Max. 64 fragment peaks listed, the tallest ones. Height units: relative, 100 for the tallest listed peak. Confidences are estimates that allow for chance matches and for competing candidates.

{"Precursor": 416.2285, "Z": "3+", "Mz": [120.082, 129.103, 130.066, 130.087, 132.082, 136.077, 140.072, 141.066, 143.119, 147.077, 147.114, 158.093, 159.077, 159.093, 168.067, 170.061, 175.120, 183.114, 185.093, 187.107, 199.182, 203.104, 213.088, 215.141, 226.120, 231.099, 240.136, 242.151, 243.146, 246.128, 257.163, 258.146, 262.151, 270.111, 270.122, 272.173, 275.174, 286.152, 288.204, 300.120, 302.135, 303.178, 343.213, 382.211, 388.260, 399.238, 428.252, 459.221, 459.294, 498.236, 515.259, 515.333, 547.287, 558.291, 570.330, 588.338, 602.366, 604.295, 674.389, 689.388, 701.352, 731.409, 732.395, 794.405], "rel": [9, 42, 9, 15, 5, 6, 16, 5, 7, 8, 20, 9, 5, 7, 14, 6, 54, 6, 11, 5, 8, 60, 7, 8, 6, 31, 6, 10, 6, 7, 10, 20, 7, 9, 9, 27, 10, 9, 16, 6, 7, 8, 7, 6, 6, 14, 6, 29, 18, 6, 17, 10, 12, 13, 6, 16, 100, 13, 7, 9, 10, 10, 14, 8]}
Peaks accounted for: 147.114 = y1 +K | 275.174 = y2 +Q | 388.260 = y3 +I | 459.294 = y4 +A | 588.338 = y5 +E | 689.388 = y6 +T | 243.146 = b2 +KN | 459.221 = b4 +TD | 558.291 = b5 +V | 129.103 = y1-H2O | 130.087 = y1-NH3 | 257.163 = y2-H2O | 258.146 = y2-NH3 | 570.330 = y5-H2O | 226.120 = b2-NH3
Match: KNTDVTEAIQK
Probability correct: 0.99
Other contenders: none found
Theoretical neutral mass: 1245.6565 Da | Precursor error: +5.8 ppm | Share of listed intensity explained: 26% | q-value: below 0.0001 | From protein: ERBB-3 BINDING PROTEIN 1 (EBP1, Q96327) | Observed mass: 1245.664 Da | Residues whose order the peaks leave open: K1-N2, T3-D4

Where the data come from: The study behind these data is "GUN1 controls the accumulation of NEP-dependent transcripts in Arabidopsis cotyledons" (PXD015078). The specimen is from Arabidopsis thaliana. Conditions of this sample: strain: Col-0; genotype: wild type; material: seedlings (cotyledons); treatment: lincomycin; time: 6 days after sowing; extract: soluble protein fraction. The proteins were cleaved with trypsin. Measured on Q Exactive.